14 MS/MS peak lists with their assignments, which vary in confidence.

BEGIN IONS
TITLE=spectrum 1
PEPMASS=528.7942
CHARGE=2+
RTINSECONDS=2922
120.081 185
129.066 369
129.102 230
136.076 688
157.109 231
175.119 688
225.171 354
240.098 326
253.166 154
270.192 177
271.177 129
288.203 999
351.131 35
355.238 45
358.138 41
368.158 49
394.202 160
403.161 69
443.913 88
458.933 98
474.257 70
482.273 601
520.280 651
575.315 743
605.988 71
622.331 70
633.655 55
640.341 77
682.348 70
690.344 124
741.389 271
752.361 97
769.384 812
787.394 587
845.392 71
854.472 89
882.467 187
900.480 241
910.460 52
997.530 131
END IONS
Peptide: RLPN[+0.9840]GTELR
Reliability: 99%
Alternative assignments: none in contention
Modified residues: deamidation on N4
Bonds covered: 7 of 8
Stretches of unproven order: G5-T6
Ions assigned:
ion	m/z
y1-H2O	157.109
y1	175.119
b2-NH3	253.166
b2	270.192
y2-NH3	271.177
y2	288.203
y7^2+	394.202
b4	482.273
precursor-NH3^2+	520.280
y5	575.315
b6-H2O	622.331
b6	640.341
y6	690.344
a7	741.389
b7-NH3	752.361
b7	769.384
y7	787.394
a8	854.472
b8	882.467
y8	900.480

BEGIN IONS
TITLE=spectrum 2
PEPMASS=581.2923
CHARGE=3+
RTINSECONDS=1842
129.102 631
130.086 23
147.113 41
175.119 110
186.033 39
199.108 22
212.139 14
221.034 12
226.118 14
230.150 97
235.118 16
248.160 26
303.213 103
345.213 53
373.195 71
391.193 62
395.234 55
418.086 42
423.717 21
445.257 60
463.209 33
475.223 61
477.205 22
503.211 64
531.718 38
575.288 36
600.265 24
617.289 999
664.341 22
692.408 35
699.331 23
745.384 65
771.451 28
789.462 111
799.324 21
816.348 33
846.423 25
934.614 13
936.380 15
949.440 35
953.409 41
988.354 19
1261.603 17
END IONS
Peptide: N[+0.9840]GNKSDQAHPPIHPTK
Reliability: 70%
Alternative assignments: NGN[+0.9840]KSDQAHPPIHPTK (confidence 15%)
Same sequence; the site is what is uncertain.
Ions assigned for the leading candidate:
ion	m/z
y1-H2O	129.102
y1-NH3	130.086
y1	147.113
y2-H2O	230.150
y2	248.160
y3	345.213
y7^2+	395.234
HPPI internal	445.257
b9^2+	477.205
precursor-H2O^3+	575.288
y12^2+	664.341
y6	692.408
b13^2+	699.331
y7-H2O	771.451
y7	789.462
b8-NH3	799.324
b8	816.348
b9-NH3	936.380
b9	953.409

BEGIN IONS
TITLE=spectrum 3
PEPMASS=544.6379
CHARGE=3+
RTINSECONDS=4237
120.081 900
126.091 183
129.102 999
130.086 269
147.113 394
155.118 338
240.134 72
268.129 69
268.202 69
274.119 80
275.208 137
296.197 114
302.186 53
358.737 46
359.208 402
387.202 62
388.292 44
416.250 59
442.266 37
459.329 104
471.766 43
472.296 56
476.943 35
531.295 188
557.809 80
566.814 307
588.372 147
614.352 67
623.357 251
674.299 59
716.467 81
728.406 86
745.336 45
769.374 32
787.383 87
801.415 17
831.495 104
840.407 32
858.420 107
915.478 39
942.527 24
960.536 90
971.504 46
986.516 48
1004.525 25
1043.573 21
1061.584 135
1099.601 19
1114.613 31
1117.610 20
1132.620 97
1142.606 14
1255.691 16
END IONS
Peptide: GFS[-18.0106]LLATEDKEALKK
Reliability: 85%
Alternative assignments: none in contention
Modified residues: dehydration on S3
Bonds covered: 12 of 14
Stretches of unproven order: G1-S3
Ions assigned:
ion	m/z
F immonium	120.081
y1-H2O	129.102
y1-NH3	130.086
y1	147.113
b3	274.119
y2	275.208
S[-18.0106]LL internal	296.197
y6^2+	358.737
a4	359.208
b4	387.202
y3	388.292
y7^2+	416.250
KEAL internal	442.266
y4	459.329
y8-H2O^2+	471.766
y9^2+	531.295
y10-H2O^2+	557.809
y10^2+	566.814
y5	588.372
y11-H2O^2+	614.352
y11^2+	623.357
y6	716.467
b8	801.415
y7	831.495
y8-H2O	942.527
y8	960.536
y9-H2O	1043.573
y9	1061.584
y10-H2O	1114.613
y10	1132.620

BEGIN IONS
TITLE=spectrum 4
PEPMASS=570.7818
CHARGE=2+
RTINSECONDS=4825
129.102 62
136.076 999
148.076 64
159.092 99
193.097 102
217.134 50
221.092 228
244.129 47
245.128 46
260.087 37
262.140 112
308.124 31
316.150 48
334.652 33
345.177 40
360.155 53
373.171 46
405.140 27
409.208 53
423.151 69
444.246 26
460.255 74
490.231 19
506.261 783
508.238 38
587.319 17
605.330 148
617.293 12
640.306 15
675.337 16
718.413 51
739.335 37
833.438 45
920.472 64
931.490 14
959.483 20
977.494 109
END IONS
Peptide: YGSDIVPFS[+27.9949]K
Reliability: 90%
Alternative assignments: none in contention
Modified residues: formylation on S9
Bonds covered: 8 of 9
Stretches of unproven order: S9-K10
Ions assigned:
ion	m/z
y1-H2O	129.102
Y immonium	136.076
a2	193.097
PF-CO internal	217.134
b2	221.092
y2-H2O	244.129
PF internal	245.128
GSD internal	260.087
y2	262.140
b3	308.124
SDI internal	316.150
PFS[+27.9949] internal	360.155
GSDI internal	373.171
b4-H2O	405.140
y3	409.208
b4	423.151
y4	506.261
y5-H2O	587.319
y5	605.330
b6-H2O	617.293
y6	718.413
y7	833.438
y8	920.472
y9-H2O	959.483
y9	977.494

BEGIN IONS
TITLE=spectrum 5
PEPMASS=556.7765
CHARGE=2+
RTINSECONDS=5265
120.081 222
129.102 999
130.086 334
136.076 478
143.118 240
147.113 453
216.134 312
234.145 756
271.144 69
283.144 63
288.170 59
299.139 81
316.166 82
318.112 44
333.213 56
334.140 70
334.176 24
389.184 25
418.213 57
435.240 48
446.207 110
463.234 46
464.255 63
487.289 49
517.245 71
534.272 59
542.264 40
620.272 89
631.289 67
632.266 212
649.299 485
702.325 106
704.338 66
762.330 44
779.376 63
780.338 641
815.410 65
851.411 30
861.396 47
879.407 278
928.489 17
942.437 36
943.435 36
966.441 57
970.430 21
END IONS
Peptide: GIYFAD[-18.0106]MVSK
Reliability: 60%
Alternative assignments: none in contention
Ions assigned:
ion	m/z
F immonium	120.081
y1-H2O	129.102
y1-NH3	130.086
Y immonium	136.076
a2	143.118
y1	147.113
y2-H2O	216.134
y2	234.145
b3-H2O	316.166
y3	333.213
b3	334.176
b4-H2O	463.234
y4	464.255
b5-H2O	534.272
b6-H2O	631.289
b6	649.299
b7-H2O	762.330
y7	779.376
b7	780.338
a8	851.411
b8-H2O	861.396
b8	879.407
y8	942.437
y8 isotope	943.435
b9	966.441

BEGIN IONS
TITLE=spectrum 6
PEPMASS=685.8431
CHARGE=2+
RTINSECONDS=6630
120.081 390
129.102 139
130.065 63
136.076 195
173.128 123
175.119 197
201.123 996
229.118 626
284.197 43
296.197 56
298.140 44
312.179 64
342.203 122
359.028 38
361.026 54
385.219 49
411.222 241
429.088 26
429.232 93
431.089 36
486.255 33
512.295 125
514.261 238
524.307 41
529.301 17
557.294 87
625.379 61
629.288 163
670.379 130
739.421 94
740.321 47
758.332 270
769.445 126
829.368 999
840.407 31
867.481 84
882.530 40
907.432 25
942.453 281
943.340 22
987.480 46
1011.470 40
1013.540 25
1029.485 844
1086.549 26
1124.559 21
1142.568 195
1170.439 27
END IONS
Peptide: DIISIAEDED[-18.0106]LR
Reliability: 85%
Alternative assignments: none in contention
Modified residues: dehydration on D10
Bonds covered: 9 of 11
Stretches of unproven order: D1-I2, D10-L11
Ions assigned:
ion	m/z
y1	175.119
a2	201.123
b2	229.118
b3	342.203
y3	385.219
b4-H2O	411.222
b4	429.232
y4	514.261
b5-H2O	524.307
y5	629.288
y6-H2O	740.321
y6	758.332
y7	829.368
y8	942.453
y9-H2O	1011.470
y9	1029.485
y10-H2O	1124.559
y10	1142.568

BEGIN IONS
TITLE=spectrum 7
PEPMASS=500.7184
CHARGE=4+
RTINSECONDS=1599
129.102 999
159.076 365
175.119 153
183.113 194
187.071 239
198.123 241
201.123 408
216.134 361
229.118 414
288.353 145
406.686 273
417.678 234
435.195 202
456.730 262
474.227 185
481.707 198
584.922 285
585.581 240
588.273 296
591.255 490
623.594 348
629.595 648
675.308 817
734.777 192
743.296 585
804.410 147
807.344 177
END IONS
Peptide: IDASKNEEDEGHSNSS[+27.9949]PR
Reliability: 45%
Alternative assignments: IDASKNEEDEGHSNS[+27.9949]SPR (confidence 45%)
Same sequence; the site is what is uncertain.
Ions assigned for the leading candidate:
ion	m/z
AS internal	159.076
y1	175.119
DA internal	187.071
SK-H2O internal	198.123
a2	201.123
SK internal	216.134
b2	229.118
y7^2+	406.686
y8^2+	435.195
y4	474.227
y5	588.273
y16^3+	591.255
y17^3+	629.595
y6	675.308
y13-NH3^2+	734.777
y13^2+	743.296
b15^2+	807.344

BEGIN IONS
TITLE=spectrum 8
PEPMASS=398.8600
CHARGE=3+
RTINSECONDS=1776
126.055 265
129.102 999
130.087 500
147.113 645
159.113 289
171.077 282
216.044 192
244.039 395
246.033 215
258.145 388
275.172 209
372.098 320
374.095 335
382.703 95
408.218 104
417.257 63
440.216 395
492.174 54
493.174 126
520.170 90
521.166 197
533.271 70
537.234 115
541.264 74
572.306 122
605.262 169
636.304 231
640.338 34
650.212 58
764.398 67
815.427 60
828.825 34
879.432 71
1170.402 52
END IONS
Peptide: ESVDKVM[+15.9949]DQK
Reliability: 99%
Alternative assignments: none in contention
Modified residues: oxidation on M7
Bonds covered: 7 of 9
Termini: one end was not made by the enzyme
Stretches of unproven order: S2-V3, M7-D8
Ions assigned:
ion	m/z
y1-H2O	129.102
y1-NH3	130.087
y1	147.113
y2-NH3	258.145
y2	275.172
y6^2+	382.703
y7-CH4SO^2+	408.218
y7^2+	440.216
y9^2+	533.271
y4	537.234
b5-H2O	541.264
y5-CH4SO	572.306
y5	636.304
y6	764.398
y7-CH4SO	815.427
y7	879.432

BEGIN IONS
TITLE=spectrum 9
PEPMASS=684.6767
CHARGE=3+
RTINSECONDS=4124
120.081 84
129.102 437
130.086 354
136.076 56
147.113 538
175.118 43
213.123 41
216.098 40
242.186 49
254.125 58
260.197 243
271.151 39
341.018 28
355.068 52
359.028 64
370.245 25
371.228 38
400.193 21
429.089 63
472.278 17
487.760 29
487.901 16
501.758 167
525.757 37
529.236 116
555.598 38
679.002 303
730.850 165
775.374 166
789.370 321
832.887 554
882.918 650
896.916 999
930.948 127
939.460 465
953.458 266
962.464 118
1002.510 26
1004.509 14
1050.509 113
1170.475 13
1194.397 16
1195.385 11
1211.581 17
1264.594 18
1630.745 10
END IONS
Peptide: NREELGFRPEYS[+27.9949]ASQLK
Reliability: 45%
Alternative assignments: NREELGFRPEYSAS[+27.9949]QLK (confidence 40%)
Same sequence; the site is what is uncertain.
Ions assigned for the leading candidate:
ion	m/z
F immonium	120.081
y1-H2O	129.102
y1-NH3	130.086
Y immonium	136.076
y1	147.113
SQ internal	216.098
y2-H2O	242.186
b2-NH3	254.125
y2	260.197
b2	271.151
y3-H2O	370.245
y3-NH3	371.228
b3	400.193
b8^2+	501.758
y9^2+	525.757
b4	529.236
precursor-NH3^3+	679.002
b13^2+	789.370
b14^2+	832.887
y15-NH3^2+	882.918
b15^2+	896.916
y8	953.458
b8	1002.510
y9	1050.509
b10-NH3	1211.581

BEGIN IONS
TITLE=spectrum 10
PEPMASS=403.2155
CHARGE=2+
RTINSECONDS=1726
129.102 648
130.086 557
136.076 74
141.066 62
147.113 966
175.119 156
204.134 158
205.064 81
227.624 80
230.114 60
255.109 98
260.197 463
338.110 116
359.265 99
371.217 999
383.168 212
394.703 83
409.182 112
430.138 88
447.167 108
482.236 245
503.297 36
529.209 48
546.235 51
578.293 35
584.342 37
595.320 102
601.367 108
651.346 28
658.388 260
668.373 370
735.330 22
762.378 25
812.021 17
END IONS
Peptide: M[+15.9949]GNQVLK
Reliability: 99%
Alternative assignments: none in contention
Modified residues: oxidation on M1
Bonds covered: 5 of 6
Termini: one end was not made by the enzyme
Stretches of unproven order: N3-Q4
Ions assigned:
ion	m/z
y1-H2O	129.102
y1-NH3	130.086
b2-CH4SO	141.066
y1	147.113
b2	205.064
b3-CH4SO	255.109
y2	260.197
y3	359.265
precursor-CH4SO^2+	371.217
b4-CH4SO	383.168
precursor-NH3^2+	394.703
b4-NH3	430.138
b4	447.167
b5-CH4SO	482.236
b5-NH3	529.209
b5	546.235
y5-NH3	584.342
b6-CH4SO	595.320
y5	601.367
y6	658.388

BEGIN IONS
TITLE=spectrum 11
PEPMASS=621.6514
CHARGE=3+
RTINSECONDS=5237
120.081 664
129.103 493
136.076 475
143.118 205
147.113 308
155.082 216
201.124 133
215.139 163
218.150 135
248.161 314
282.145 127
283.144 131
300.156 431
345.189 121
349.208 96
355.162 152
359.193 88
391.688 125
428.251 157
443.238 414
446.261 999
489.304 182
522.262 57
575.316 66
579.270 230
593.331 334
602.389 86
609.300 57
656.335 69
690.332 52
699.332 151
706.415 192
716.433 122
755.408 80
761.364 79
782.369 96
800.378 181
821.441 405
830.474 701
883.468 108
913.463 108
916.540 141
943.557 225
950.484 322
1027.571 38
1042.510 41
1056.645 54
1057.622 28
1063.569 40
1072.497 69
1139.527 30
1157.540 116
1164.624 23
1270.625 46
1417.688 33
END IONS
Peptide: KD[-18.0106]EKTDTLEDLFPTTK
Reliability: 40%
Alternative assignments: KDE[-18.0106]KTDTLEDLFPTTK (confidence 25%); KDEKT[-18.0106]DTLEDLFPTTK (confidence 10%); KDEKTD[-18.0106]TLEDLFPTTK (confidence 10%)
Same sequence; the site is what is uncertain.
Ions assigned for the leading candidate:
ion	m/z
F immonium	120.081
y1-H2O	129.103
y1	147.113
TL internal	215.139
y2	248.161
PTT-H2O internal	282.145
PTT internal	300.156
y3	349.208
b3	355.162
EKT internal	359.193
b7-H2O^2+	391.688
y4-H2O	428.251
y4	446.261
y5-H2O	575.316
b10^2+	579.270
y5	593.331
b6	699.332
y6	706.415
b7-H2O	782.369
b7	800.378
y7	821.441
b8	913.463
y8	950.484
b9	1042.510
y9	1063.569
b10-H2O	1139.527
b10	1157.540
y10	1164.624
b11	1270.625
b12	1417.688

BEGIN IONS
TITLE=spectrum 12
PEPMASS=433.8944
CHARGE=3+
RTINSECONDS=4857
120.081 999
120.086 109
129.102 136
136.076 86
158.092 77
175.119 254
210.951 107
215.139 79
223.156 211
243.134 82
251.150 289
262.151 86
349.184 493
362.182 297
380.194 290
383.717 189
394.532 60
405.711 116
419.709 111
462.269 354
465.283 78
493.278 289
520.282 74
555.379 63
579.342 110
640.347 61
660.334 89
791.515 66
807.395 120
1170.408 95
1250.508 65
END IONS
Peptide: HIEIFT[-18.0106]DLSSR
Reliability: 45%
Alternative assignments: HIEIFTD[-18.0106]LSSR (confidence 40%)
Same sequence; the site is what is uncertain.
Ions assigned for the leading candidate:
ion	m/z
F immonium	120.081
y1-NH3	158.092
y1	175.119
IE-CO internal	215.139
a2	223.156
IE internal	243.134
b2	251.150
y2	262.151
y3	349.184
b3-H2O	362.182
b3	380.194
b7^2+	419.709
y4	462.269
a4	465.283
b4	493.278
b5	640.347
y6	660.334
y7	807.395

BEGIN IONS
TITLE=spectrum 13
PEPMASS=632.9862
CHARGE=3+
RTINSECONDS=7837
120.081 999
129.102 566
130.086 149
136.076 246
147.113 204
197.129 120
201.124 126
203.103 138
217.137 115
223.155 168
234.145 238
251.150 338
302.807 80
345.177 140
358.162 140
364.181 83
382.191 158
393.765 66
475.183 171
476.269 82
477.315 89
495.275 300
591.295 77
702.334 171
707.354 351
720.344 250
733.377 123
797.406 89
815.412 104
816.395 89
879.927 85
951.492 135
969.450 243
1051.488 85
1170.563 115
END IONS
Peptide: unassigned

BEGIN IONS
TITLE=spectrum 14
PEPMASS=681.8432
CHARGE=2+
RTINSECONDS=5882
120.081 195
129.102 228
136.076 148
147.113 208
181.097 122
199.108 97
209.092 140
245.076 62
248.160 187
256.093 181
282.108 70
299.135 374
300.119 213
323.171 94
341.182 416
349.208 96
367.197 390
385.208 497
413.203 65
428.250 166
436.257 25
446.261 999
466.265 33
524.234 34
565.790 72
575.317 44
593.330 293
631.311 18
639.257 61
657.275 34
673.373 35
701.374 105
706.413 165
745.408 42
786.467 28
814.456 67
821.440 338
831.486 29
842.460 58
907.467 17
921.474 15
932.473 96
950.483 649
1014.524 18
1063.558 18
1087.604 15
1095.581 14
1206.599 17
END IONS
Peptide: TDT[-18.0106]LEDLFPTTK
Reliability: 35%
Alternative assignments: TD[-18.0106]TLEDLFPTTK (confidence 30%); T[-18.0106]DTLEDLFPTTK (confidence 25%)
Same sequence; the site is what is uncertain.
Ions assigned for the leading candidate:
ion	m/z
F immonium	120.081
y1-H2O	129.102
y1	147.113
PT-H2O internal	181.097
PT internal	199.108
ED internal	245.076
y2	248.160
b3-H2O	282.108
b3	300.119
y3	349.208
a4	385.208
b4	413.203
y4-H2O	428.250
y4	446.261
b5-H2O	524.234
y5-H2O	575.317
y5	593.330
b6-H2O	639.257
b6	657.275
y6	706.413
y7	821.440
y8-H2O	932.473
y8	950.483
y9	1063.558

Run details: This sample is of Homo sapiens origin. The sample: strain: MDA-MB-231; material: cell lysate; extract: RNA pull-down with biotinylated antisense probe, on-bead tryptic digest. Proteins were cut into peptides with trypsin. Fragmentation was carried out by HCD, with Orbitrap Exploris 480 as the instrument.